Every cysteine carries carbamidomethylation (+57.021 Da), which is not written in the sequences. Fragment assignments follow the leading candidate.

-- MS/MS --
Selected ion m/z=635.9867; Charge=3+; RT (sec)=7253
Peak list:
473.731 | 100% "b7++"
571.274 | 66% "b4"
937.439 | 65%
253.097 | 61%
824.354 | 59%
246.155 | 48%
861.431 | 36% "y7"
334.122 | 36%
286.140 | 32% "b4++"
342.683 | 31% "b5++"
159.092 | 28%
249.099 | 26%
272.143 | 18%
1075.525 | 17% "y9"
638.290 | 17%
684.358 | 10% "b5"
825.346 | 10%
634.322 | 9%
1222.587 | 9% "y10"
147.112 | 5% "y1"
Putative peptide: NRYHLFDVSQEQELK
Assignment confidence: 90%
PTMs: none
Chemical formula: C84H128N24O27
Theoretical neutral mass: 1904.9381 Da
Error: +0.1 ppm
Cleavages seen: 6 of 14
Protein's organism: Pseudomonas putida
Neutral mass: 1904.938 Da
Order taken from the database: N1-H4, S9-L14

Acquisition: The sample was sourced from Pseudomonas putida KT2440. Enzymatic digestion was performed using trypsin. Acquired on LTQ Orbitrap XL.